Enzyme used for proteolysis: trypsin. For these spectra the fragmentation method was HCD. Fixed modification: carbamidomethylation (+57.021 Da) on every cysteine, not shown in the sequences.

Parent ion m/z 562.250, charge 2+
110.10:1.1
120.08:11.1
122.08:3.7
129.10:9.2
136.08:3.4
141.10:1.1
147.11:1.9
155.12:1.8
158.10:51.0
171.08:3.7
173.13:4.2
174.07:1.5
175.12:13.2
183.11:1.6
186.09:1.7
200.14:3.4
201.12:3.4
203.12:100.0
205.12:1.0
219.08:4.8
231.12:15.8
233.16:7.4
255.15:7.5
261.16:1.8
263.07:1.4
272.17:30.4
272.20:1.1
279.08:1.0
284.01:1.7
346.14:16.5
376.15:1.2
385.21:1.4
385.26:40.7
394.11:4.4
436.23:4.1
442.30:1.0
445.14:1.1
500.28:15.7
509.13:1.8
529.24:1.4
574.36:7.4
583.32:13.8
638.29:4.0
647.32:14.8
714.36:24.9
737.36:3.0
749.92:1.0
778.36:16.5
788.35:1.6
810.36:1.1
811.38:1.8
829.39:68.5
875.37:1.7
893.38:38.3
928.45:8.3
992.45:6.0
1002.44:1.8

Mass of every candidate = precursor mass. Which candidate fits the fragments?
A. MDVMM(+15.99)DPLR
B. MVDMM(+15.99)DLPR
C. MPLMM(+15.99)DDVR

It's B: MVDMM(+15.99)DLPR. The number of matched b and y ions is 7 for A, 10 for B and 2 for C.

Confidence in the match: 99%
Explained peaks: y1 175.12, a2 203.12, b2 231.12, y2-NH3 255.15, int(M(+15.99)D) 263.07, y2 272.17, int(MM(+15.99)) 279.08, b3 346.14, int(M(+15.99)DL) 376.15, y3 385.26, int(DMM(+15.99)) 394.11, y4 500.28, int(DMM(+15.99)D) 509.13, y5-CH4SO 583.32, y5 647.32, y6-CH4SO 714.36, y6 778.36, y7-CH4SO 829.39, y7-H2O 875.37, y7 893.38, y8-CH4SO 928.45, y8 992.45